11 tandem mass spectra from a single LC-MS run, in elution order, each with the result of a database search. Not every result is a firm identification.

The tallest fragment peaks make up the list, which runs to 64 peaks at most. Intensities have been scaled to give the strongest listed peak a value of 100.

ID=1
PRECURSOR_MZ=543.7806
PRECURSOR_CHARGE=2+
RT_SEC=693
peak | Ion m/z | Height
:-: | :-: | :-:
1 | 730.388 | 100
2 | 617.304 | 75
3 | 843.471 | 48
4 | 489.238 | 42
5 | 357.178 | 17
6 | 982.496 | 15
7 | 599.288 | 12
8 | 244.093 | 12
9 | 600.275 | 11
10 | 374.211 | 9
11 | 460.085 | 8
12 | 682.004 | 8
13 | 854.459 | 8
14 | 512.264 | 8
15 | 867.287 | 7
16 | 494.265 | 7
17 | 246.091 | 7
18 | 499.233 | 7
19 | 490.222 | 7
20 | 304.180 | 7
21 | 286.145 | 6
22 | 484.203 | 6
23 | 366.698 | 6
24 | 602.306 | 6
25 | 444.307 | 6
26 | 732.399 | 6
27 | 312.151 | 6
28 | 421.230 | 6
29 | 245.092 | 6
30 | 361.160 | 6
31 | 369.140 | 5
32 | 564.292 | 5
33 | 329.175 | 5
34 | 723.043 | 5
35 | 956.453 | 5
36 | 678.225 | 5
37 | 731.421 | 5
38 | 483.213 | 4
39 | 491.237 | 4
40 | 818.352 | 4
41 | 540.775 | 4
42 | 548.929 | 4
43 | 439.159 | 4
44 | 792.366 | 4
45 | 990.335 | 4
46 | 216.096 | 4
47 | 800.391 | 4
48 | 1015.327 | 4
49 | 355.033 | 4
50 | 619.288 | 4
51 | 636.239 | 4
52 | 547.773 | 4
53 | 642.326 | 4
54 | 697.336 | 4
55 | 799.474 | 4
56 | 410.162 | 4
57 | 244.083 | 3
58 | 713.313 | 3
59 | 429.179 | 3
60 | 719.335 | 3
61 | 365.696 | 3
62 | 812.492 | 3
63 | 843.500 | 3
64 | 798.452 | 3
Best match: NEIIQN[Deamidated]AQR
Probability: 95%
PTMs: deamidation on N6 | Error: +0.1 ppm | Intensity explained: 52% | From protein: DNA-directed RNA polymerase II subunit RPB1 (RPO21, P04050) | Location: 1004-1012 | Organism: Saccharomyces cerevisiae | Precursor neutral mass: 1085.547 Da
Peaks accounted for: 216.096 is a2, 244.093 is b2, 357.178 is b3, 365.696 is y6(2+), 374.211 is y3, 489.238 is y4, 600.275 is y5-NH3, 617.304 is y5, 730.388 is y6, 843.471 is y7

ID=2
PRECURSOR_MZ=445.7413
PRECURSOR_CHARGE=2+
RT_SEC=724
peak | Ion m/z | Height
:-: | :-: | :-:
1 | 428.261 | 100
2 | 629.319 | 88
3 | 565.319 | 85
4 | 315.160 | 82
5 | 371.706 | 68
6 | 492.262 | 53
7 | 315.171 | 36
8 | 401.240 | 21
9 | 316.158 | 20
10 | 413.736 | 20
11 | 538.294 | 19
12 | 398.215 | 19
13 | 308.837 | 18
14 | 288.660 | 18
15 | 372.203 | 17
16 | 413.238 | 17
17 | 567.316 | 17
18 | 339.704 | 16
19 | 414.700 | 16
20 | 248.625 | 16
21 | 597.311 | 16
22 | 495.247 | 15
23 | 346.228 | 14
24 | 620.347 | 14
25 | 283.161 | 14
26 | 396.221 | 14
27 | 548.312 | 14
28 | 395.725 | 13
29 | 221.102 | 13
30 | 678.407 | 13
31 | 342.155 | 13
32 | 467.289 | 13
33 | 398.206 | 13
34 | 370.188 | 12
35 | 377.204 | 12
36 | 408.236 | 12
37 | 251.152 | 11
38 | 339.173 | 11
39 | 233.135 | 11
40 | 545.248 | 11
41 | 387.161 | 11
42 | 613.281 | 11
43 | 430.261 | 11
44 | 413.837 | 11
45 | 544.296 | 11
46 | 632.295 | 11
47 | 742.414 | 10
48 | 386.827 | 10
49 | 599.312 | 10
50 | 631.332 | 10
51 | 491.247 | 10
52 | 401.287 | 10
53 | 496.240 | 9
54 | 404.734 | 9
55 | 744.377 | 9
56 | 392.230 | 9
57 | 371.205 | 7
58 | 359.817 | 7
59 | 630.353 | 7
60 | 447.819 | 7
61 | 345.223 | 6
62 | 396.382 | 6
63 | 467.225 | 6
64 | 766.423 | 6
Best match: FLHM[Oxidation]LGR at M+1
Probability: 90%
PTMs: oxidation on M4 | Intensity explained: 49% | From protein: Pre-mRNA-processing protein PRP40 (PRP40, P33203) | Location: 392-398 | Organism: Saccharomyces cerevisiae | Precursor neutral mass: 889.468 Da (M+1 peak)
Peaks accounted for: 283.161 is y5-CH4SO(2+), 315.160 is y5(2+), 339.704 is y6-CH4SO(2+), 345.223 is y3, 371.706 is y6(2+), 398.215 is b3, 413.238 is parent-CH4SO(2+), 413.736 is parent-CH4SO(2+) isotope, 428.261 is y4-CH4SO, 492.262 is y4, 545.248 is b4, 565.319 is y5-CH4SO, 629.319 is y5, 678.407 is y6-CH4SO, 742.414 is y6

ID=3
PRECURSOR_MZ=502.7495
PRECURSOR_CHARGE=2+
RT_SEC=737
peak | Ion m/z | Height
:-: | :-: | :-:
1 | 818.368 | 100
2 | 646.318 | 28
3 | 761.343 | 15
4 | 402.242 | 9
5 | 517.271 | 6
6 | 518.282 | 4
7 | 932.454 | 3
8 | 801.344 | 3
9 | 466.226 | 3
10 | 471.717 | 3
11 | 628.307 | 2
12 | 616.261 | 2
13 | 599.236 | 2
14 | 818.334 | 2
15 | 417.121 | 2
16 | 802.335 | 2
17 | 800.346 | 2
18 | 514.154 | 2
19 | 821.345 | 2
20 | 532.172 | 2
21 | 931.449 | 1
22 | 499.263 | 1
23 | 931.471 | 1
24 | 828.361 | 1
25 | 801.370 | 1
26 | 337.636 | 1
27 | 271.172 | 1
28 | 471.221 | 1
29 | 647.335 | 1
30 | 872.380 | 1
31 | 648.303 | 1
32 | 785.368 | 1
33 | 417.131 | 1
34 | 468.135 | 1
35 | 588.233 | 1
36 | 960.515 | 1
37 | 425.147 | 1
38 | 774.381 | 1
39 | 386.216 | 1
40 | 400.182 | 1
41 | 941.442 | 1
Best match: ALGDEDNIR at M+2
Probability: 99%
PTMs: none | Intensity explained: 82% | From protein: Pre-mRNA-processing protein PRP40 (PRP40, P33203) | Location: 534-542 | Organism: Saccharomyces cerevisiae | Precursor neutral mass: 1003.484 Da (M+2 peak)
Peaks accounted for: 271.172 is y2-NH3, 402.242 is y3, 417.121 is int(GDED), 466.226 is y8(2+), 499.263 is y4-H2O, 517.271 is y4, 628.307 is y5-H2O, 646.318 is y5, 761.343 is y6, 800.346 is y7-H2O, 801.344 is y7-NH3, 818.368 is y7, 828.361 is b8, 931.449 is y8, 932.454 is y8 isotope

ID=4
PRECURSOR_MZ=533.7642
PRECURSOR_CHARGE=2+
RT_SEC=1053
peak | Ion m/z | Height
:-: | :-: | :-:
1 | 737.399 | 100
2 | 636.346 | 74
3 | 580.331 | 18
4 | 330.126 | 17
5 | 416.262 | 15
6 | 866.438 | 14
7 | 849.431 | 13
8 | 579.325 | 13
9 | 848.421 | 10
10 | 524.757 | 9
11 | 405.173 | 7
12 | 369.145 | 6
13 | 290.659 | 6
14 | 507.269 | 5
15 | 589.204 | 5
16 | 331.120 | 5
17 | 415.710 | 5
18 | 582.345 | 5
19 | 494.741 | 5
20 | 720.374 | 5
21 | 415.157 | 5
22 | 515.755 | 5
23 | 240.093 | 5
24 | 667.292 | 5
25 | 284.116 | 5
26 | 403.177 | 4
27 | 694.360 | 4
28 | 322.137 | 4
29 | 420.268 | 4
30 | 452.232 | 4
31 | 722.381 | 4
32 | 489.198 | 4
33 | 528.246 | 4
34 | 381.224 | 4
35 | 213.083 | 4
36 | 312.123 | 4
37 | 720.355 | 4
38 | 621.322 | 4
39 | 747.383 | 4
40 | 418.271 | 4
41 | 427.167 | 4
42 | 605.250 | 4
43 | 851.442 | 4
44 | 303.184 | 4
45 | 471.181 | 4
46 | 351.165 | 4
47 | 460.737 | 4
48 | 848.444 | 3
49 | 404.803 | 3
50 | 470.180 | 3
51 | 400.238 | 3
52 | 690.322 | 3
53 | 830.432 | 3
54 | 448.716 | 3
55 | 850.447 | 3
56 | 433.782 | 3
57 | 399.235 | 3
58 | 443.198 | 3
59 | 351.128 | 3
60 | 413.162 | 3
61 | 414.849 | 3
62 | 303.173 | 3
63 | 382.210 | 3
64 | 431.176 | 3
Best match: [Formyl]-TAETGYIQR
Probability: 90%
PTMs: formylation on the N-terminus | Error: +4.5 ppm | Intensity explained: 55% | From protein: DNA-directed RNA polymerase II subunit RPB1 (RPO21, P04050) | Location: 831-839 | Organism: Saccharomyces cerevisiae | Precursor neutral mass: 1065.514 Da
Peaks accounted for: 312.123 is b3-H2O, 322.137 is int(TGY), 330.126 is b3, 399.235 is y3-NH3, 413.162 is b4-H2O, 416.262 is y3, 431.176 is b4, 524.757 is parent-H2O(2+), 579.325 is y4, 636.346 is y5, 720.374 is y6-NH3, 737.399 is y6, 848.421 is y7-H2O, 866.438 is y7

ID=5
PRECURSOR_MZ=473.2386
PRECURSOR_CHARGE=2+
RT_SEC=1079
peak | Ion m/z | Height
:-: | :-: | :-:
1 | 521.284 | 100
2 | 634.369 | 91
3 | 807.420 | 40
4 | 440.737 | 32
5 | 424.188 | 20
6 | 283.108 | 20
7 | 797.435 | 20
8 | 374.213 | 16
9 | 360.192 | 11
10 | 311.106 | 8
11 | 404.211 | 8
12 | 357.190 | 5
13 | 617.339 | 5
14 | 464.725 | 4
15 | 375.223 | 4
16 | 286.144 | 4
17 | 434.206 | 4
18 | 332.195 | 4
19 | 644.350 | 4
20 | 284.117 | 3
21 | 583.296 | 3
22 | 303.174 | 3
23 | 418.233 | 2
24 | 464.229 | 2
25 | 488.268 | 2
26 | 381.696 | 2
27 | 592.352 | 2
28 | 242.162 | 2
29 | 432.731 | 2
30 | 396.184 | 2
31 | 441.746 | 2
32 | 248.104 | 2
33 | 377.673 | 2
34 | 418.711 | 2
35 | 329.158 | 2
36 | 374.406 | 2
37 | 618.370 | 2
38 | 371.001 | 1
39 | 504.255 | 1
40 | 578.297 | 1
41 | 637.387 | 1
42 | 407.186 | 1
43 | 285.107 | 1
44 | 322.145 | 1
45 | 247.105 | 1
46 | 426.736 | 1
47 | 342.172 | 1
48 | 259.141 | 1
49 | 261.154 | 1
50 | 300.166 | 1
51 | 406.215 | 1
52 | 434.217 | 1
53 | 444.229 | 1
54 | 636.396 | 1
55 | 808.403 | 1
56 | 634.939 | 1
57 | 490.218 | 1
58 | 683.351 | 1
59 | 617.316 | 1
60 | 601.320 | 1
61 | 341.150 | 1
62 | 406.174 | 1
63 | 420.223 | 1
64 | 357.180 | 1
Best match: M[Oxidation]YIFAQR at M+1
Probability: 99%
PTMs: oxidation on M1 | Intensity explained: 72% | From protein: Pre-mRNA-processing protein PRP40 (PRP40, P33203) | Location: 416-422 | Organism: Saccharomyces cerevisiae | Precursor neutral mass: 944.463 Da (M+1 peak)
Peaks accounted for: 283.108 is a2, 303.174 is y2, 311.106 is b2, 332.195 is int(IFA), 357.190 is y3-NH3, 360.192 is b3-CH4SO, 374.213 is y3, 406.174 is b3-H2O, 424.188 is b3, 440.737 is parent-CH4SO(2+), 464.229 is parent-NH3(2+), 504.255 is y4-NH3, 521.284 is y4, 578.297 is b5-CH4SO, 617.339 is y5-NH3, 634.369 is y5, 797.435 is y6

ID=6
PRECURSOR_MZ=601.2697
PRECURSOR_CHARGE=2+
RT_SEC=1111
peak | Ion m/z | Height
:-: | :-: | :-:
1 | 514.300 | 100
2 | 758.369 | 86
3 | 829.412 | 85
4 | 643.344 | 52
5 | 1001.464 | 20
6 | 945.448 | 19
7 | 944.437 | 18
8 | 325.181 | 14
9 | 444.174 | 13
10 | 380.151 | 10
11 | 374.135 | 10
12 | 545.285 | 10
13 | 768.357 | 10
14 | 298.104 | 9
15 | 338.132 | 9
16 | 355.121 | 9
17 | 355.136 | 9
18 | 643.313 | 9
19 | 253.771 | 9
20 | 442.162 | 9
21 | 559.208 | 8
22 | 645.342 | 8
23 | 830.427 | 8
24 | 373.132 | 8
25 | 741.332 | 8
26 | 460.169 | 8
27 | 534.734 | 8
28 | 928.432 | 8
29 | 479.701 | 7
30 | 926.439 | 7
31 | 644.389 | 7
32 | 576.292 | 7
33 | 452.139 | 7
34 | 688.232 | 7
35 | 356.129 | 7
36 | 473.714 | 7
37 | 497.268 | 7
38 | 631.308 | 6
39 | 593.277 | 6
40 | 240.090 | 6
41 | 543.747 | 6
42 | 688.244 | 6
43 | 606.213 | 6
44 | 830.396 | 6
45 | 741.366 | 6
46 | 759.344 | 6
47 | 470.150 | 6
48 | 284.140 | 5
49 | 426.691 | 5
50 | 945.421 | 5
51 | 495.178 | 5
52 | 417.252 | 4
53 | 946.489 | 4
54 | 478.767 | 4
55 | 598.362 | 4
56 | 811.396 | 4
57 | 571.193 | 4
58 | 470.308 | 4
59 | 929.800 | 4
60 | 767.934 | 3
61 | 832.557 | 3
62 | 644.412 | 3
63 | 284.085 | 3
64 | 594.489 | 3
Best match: [Formyl]-ATGDADEPELR
Probability: 90%
PTMs: formylation on the N-terminus | Error: -0.8 ppm | Intensity explained: 60% | From protein: DNA-directed RNA polymerase II subunit RPB1 (RPO21, P04050) | Location: 190-200 | Organism: Saccharomyces cerevisiae | Precursor neutral mass: 1200.525 Da
Peaks accounted for: 355.121 is b4-H2O, 373.132 is b4, 417.252 is y3, 444.174 is b5, 497.268 is y4-NH3, 514.300 is y4, 559.208 is b6, 643.344 is y5, 688.244 is b7, 741.332 is y6-NH3, 758.369 is y6, 811.396 is y7-H2O, 829.412 is y7, 926.439 is y8-H2O, 944.437 is y8, 945.448 is y8 isotope, 1001.464 is y9

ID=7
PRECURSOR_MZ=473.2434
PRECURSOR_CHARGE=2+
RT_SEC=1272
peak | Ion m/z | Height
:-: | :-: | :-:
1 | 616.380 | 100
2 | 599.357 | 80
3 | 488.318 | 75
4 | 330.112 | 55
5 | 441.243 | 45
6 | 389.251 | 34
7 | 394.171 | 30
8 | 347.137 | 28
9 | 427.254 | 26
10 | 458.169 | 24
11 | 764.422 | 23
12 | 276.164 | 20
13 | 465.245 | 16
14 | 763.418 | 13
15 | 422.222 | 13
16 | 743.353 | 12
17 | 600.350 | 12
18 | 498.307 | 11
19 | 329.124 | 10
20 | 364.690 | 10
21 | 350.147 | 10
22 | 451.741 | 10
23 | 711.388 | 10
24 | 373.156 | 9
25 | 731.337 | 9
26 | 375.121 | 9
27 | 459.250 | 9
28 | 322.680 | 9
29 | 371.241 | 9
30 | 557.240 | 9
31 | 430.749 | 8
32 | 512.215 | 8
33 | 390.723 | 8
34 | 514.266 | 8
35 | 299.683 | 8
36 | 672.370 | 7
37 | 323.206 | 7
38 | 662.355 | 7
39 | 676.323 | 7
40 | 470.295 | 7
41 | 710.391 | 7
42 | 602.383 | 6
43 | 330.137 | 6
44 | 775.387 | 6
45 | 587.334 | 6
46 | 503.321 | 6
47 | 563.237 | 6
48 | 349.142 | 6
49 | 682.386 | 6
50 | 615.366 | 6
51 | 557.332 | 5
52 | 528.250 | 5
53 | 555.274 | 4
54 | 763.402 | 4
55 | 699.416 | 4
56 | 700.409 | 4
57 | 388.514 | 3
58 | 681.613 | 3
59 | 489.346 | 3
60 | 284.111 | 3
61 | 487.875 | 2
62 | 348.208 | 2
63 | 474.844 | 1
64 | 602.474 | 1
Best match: [Formyl]-GPM[Oxidation]QVLTR
Probability: 90%
PTMs: formylation on the N-terminus and oxidation on M3 | Error: -2.9 ppm | Intensity explained: 58% | From protein: DNA-directed RNA polymerase II subunit RPB2 (RPB2, P08518) | Location: 1109-1116 | Organism: Saccharomyces cerevisiae | Precursor neutral mass: 944.472 Da
Peaks accounted for: 276.164 is y2, 299.683 is y5-H2O(2+), 330.112 is b3, 371.241 is y3-H2O, 373.156 is int(PM[Oxidation]Q), 389.251 is y3, 394.171 is b4-CH4SO, 422.222 is y7-NH3(2+), 441.243 is parent-CH4SO(2+), 458.169 is b4, 488.318 is y4, 557.240 is b5, 599.357 is y5-NH3, 616.380 is y5, 699.416 is y6-CH4SO, 763.418 is y6

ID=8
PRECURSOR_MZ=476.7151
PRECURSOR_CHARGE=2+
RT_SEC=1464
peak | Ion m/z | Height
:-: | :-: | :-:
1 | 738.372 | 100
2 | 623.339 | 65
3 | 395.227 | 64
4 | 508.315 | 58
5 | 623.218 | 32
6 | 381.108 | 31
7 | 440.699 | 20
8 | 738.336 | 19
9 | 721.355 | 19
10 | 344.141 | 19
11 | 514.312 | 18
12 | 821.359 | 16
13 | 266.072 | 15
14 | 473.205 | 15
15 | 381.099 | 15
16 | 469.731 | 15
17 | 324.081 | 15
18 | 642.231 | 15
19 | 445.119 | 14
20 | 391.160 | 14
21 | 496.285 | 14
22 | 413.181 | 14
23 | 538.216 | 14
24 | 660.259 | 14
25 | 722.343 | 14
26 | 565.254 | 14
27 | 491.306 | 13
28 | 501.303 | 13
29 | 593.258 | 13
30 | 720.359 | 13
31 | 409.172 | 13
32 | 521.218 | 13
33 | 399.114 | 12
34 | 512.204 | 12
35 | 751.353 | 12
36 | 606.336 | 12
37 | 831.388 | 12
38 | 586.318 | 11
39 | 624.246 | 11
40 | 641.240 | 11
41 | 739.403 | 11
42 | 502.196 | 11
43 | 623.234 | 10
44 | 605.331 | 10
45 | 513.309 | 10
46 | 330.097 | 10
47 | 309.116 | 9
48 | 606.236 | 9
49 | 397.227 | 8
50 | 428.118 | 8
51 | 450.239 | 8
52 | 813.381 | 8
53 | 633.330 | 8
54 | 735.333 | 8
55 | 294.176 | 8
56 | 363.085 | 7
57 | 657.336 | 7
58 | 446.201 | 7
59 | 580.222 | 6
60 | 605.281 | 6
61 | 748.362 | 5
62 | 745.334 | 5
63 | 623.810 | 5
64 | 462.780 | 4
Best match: [Formyl]-GEDDLTFK
Probability: 90%
PTMs: formylation on the N-terminus | Error: -3.0 ppm | Intensity explained: 35% | From protein: DNA-directed RNA polymerase II subunit RPB1 (RPO21, P04050) | Location: 258-265 | Organism: Saccharomyces cerevisiae | Precursor neutral mass: 951.416 Da
Peaks accounted for: 294.176 is y2, 330.097 is b3, 395.227 is y3, 445.119 is b4, 508.315 is y4, 605.331 is y5-H2O, 623.339 is y5, 641.240 is b6-H2O, 720.359 is y6-H2O, 738.372 is y6

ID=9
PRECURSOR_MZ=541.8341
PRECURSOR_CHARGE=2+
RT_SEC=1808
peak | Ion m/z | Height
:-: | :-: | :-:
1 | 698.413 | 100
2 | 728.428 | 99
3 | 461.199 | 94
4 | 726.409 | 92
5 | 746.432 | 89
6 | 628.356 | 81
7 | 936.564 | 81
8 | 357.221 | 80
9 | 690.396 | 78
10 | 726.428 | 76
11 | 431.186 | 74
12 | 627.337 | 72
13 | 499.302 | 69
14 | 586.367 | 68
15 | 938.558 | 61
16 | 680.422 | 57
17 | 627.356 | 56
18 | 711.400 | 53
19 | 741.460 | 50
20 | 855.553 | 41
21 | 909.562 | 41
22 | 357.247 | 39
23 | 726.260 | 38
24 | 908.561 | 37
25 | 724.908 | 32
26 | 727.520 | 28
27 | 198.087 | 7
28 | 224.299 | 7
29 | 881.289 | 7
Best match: [Formyl]-SLLREVPIK
Probability: 85%
PTMs: formylation on the N-terminus | Error: +3.8 ppm | Intensity explained: 25% | From protein: Pre-mRNA-processing protein PRP40 (PRP40, P33203) | Location: 364-372 | Organism: Saccharomyces cerevisiae | Precursor neutral mass: 1081.654 Da
Peaks accounted for: 357.247 is y3, 627.337 is b5, 698.413 is a6, 726.409 is b6, 741.460 is y6, 936.564 is b8

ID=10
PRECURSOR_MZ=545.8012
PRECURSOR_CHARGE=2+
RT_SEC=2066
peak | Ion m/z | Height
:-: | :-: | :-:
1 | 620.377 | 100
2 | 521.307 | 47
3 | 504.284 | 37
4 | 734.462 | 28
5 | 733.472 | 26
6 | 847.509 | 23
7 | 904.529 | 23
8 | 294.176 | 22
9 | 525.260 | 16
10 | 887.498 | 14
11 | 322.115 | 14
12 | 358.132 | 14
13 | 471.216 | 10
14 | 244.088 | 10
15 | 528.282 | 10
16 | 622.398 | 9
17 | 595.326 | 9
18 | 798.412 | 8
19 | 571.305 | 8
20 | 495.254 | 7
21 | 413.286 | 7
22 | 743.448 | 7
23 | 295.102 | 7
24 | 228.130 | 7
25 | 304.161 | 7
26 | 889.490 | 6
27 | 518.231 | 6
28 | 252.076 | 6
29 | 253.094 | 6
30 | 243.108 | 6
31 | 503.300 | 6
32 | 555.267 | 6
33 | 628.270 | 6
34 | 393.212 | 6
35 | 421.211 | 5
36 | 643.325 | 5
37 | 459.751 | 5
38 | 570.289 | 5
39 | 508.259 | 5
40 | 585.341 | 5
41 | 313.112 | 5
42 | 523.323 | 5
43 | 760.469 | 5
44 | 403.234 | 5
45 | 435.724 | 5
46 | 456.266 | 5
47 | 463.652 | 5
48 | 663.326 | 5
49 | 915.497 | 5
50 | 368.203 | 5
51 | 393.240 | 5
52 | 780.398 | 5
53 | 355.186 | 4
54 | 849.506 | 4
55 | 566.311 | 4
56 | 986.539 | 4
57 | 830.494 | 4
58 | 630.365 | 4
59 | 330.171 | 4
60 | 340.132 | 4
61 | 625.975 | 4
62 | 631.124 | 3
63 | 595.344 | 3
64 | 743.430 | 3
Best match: [Formyl]-SAGNIVQVFK
Probability: 90%
PTMs: formylation on the N-terminus | Error: +5.5 ppm | Intensity explained: 53% | From protein: DNA-directed RNA polymerase II subunit RPB2 (RPB2, P08518) | Location: 218-227 | Organism: Saccharomyces cerevisiae | Precursor neutral mass: 1089.588 Da
Peaks accounted for: 243.108 is int(AGN), 244.088 is b3, 294.176 is y2, 340.132 is b4-H2O, 358.132 is b4, 471.216 is b5, 503.300 is y4-H2O, 504.284 is y4-NH3, 521.307 is y4, 570.289 is b6, 620.377 is y5, 733.472 is y6, 780.398 is b8-NH3, 847.509 is y7, 887.498 is y8-NH3, 904.529 is y8

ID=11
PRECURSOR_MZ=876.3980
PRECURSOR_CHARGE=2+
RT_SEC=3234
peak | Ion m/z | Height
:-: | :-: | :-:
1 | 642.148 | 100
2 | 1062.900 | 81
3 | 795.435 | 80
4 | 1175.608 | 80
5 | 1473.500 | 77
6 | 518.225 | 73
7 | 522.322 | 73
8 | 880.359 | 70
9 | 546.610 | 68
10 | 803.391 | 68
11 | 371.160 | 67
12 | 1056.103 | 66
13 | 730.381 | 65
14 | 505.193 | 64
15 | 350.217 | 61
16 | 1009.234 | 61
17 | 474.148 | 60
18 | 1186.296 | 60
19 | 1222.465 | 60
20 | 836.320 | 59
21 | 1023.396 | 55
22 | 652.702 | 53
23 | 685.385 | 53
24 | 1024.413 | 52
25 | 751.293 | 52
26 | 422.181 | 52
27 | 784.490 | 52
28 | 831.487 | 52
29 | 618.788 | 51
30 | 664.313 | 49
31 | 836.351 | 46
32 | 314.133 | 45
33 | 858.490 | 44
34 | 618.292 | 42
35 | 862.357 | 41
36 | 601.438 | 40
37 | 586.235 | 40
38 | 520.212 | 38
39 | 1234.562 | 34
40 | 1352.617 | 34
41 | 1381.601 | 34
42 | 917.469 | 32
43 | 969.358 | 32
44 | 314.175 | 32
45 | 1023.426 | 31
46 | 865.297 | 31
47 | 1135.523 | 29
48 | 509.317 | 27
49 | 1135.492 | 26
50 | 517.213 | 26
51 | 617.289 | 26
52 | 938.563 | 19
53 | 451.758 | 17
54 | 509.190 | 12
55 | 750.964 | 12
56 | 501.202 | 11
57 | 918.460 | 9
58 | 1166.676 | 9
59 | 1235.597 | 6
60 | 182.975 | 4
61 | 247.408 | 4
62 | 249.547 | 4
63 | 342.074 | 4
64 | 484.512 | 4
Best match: [Formyl]-NDLFVIWSEDNDEK
Probability: 35%
Precursor neutral mass: 1750.781 Da
Peaks accounted for: 371.160 is b3, 501.202 is b4-NH3, 518.225 is b4, 617.289 is b5, 730.381 is b6, 836.320 is y7, 1135.492 is y9, 1234.562 is y10, 1381.601 is y11

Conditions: Organism(s): Saccharomyces cerevisiae. The study asks how yeast U1 snRNP binds RNA polymerase II, testing U1-70K mutants and Prp40. For mass spectrometry, purified yeast pol II was mixed with the Prp40 FF4-6 fragment and crosslinked. Crosslinked peptides were enriched by size-exclusion chromatography and fractions were analysed to map interaction sites. The sample: material: purified pol II–Prp40 FF4-6 complex; extract: size-exclusion enriched crosslinked peptides. Digestion of the proteins employed trypsin. These spectra were measured on timsTOF SCP.